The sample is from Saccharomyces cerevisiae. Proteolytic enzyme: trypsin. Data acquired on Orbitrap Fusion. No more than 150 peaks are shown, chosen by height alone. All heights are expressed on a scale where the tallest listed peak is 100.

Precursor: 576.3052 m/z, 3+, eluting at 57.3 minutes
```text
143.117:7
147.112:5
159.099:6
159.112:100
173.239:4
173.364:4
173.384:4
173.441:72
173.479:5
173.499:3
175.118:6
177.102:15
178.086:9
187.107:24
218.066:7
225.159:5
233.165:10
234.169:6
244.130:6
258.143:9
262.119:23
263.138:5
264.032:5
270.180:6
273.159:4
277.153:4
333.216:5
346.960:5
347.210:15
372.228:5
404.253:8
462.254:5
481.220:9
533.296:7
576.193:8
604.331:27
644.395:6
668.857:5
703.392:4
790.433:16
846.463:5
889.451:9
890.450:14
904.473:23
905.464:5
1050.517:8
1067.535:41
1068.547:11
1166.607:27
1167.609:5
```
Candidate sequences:
#1 SVGFGLVYNSVAEAK[Carboxymethyl]K (prob. 75%)
#2 none of these (prob. 25%)
Precursor neutral mass: 1725.894 Da
Explained peaks:
* 147.112 = y1
* 159.112 = a2
* 187.107 = b2
* 244.130 = b3
* 258.143 = y4-18^2
* 262.119 = internal GFG
* 263.138 = internal VY
* 270.180 = internal GLV
* 333.216 = y2
* 404.253 = y3
* 533.296 = y4
* 604.331 = y5
* 668.857 = y12^2
* 703.392 = y6
* 790.433 = y7
* 904.473 = y8
* 1050.517 = y9-17
* 1067.535 = y9
* 1068.547 = y9 isotope
* 1166.607 = y10
* 1167.609 = y10 isotope